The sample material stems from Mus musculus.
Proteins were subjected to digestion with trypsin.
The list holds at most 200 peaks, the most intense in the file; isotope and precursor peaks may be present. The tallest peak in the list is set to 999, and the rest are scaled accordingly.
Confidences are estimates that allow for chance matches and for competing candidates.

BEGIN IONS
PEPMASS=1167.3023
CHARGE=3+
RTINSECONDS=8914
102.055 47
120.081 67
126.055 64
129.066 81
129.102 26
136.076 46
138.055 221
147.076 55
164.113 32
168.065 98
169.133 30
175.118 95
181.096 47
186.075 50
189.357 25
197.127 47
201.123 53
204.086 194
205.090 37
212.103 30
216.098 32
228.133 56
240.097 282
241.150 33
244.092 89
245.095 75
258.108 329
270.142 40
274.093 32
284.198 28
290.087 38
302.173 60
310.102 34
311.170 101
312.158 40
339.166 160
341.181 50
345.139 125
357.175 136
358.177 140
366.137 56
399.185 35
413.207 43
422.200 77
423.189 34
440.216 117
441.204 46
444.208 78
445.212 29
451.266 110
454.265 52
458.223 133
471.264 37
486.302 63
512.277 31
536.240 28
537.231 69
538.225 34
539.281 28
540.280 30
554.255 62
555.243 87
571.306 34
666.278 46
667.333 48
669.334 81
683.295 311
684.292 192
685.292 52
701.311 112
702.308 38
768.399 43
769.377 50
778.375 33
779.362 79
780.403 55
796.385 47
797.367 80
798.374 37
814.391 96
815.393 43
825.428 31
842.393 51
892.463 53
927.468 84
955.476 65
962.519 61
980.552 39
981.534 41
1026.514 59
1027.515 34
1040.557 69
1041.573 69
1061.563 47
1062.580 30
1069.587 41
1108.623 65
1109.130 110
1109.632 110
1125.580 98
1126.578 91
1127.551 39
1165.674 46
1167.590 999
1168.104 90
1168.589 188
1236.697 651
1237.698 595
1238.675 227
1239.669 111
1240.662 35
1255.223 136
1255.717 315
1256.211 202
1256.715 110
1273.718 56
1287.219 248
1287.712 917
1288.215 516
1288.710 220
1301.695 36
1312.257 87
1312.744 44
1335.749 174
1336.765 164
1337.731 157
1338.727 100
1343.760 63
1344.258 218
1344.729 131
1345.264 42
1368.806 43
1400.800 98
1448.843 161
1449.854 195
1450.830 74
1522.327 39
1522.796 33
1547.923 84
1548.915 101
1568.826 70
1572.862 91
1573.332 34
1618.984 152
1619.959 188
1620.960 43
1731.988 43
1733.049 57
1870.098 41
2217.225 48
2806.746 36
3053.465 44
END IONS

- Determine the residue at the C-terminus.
  The residue is arginine (R).

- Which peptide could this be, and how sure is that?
  EQVTNEIIPM(ox)LPYSHLAVLVPVFLLTDYLR (99%)

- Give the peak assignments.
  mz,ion
102.055,a1
120.081,imm F
136.076,imm Y
169.133,internal VP-CO
175.118,y1
197.127,internal VP
201.123,internal VT
216.098,internal TN
228.133,internal QV
240.097,b2-H2O
244.092,internal NE
245.095,internal PM(ox)
258.108,b2
284.198,internal LAV
339.166,b3-H2O
345.139,internal TNE
357.175,b3
358.177,internal IPM(ox)
440.216,b4-H2O
441.204,b4-NH3
444.208,internal VTNE
445.212,internal VTNE 13C
451.266,y3
458.223,b4
471.264,internal IIPM(ox)
512.277,y8-NH3++
554.255,b5-H2O
555.243,b5-NH3
667.333,y5
669.334,internal PYSHLA
683.295,b6-H2O
684.292,b6-H2O 13C
685.292,b6-H2O 13C2
701.311,b6
702.308,b6 13C
796.385,b7-H2O
797.367,b7-NH3
798.374,b7-NH3 13C
814.391,b7
815.393,b7 13C
927.468,b8
1026.514,b18++
1040.557,y8
1108.623,y19++
1109.130,y19++ 13C
1109.632,y19++ 13C2
1236.697,y10
1237.698,y10 13C
1238.675,y21++
1287.219,y22++
1335.749,y11
1343.760,y23++
1448.843,y12
1449.854,y12 13C
1547.923,y13
1548.915,y13 13C
1618.984,y14

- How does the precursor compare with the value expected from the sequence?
  Computed m/z 1167.3018, giving +0.4 ppm error.